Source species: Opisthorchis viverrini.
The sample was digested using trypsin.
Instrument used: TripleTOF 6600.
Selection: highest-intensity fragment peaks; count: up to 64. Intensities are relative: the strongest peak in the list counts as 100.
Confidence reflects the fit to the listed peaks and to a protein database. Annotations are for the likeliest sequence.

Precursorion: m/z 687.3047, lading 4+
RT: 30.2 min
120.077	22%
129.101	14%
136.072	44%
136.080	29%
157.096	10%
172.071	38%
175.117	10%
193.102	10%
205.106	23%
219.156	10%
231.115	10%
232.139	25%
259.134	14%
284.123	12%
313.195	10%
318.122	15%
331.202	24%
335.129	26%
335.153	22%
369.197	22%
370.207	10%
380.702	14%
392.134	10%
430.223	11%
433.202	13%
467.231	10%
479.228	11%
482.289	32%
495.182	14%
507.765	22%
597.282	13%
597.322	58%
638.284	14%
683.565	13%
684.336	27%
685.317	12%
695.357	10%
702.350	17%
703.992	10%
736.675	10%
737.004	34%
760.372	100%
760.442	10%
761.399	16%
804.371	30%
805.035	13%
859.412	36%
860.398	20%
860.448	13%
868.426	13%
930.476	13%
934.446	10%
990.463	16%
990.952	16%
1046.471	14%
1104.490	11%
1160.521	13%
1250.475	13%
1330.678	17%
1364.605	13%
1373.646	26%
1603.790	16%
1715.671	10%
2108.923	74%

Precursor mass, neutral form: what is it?
By the relation M = (m/z − 1.00728) × 4, M is 2745.190 Da.

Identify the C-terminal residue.
Arginine, i.e. R.

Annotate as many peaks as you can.
175.12 y1 +R
232.14 y2 +G
369.20 y3 +H
482.29 y4 +L
597.32 y5 +D
760.37 y6 +Y
430.22 y7^2 +V
930.48 y8 +A
1160.52 y10 +DD
2108.92 y18
1104.49 y19^2 +V
736.68 y19^3
172.07 b2 +NG
335.13 b3 +Y
638.28 b6 +GFV

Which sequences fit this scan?
NGYGFVEFDNEKDADDAVYDLHGR - 0.99